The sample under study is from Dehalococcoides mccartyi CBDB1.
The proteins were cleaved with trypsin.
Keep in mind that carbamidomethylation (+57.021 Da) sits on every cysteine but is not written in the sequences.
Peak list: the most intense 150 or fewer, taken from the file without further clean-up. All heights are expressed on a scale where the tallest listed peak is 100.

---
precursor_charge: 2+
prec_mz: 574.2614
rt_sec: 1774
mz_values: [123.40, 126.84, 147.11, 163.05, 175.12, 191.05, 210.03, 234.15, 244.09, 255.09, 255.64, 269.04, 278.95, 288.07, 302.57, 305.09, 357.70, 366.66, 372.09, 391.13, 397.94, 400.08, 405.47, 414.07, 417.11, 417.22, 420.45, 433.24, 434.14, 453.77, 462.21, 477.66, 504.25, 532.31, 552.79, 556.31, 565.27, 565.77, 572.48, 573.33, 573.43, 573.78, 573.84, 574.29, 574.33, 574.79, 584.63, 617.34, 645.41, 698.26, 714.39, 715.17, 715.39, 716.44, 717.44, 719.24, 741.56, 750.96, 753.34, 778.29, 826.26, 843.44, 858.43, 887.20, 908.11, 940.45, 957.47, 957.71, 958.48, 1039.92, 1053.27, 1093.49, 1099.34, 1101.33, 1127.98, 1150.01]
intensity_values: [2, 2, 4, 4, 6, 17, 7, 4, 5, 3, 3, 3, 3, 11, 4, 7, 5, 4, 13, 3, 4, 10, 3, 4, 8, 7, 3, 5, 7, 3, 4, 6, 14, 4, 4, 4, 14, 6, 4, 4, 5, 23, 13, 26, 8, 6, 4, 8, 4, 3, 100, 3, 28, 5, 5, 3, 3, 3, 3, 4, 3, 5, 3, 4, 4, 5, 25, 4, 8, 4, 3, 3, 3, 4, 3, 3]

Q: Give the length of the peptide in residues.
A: Length: 10 residues.

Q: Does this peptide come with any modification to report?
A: Yes, as follows: carbamylation on the N-terminus and oxidation on M1.

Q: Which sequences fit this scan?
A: [Carbamyl]-M[Oxidation]NEPLSGNAR 90%

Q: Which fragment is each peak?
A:
163.05,a1
175.12,y1
191.05,b1
244.09,internal NE
288.07,b2-NH3
305.09,b2
357.70,y7++
417.11,b3-NH3
417.22,y4
434.14,b3
504.25,y5
617.34,y6
714.39,y7
715.39,y7 M+1
843.44,y8
940.45,y9-NH3
957.47,y9
958.48,y9 M+1

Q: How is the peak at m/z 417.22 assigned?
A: The ion y4 accounts for m/z 417.22: the last 4 residues (GNAR), charge 1+.

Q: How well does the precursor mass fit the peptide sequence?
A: The calculated m/z equals 574.2617; accordingly, the error equals -0.5 ppm.

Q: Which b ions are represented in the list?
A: b1, b2 and b3.

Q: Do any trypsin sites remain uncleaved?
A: Missed sites: 0.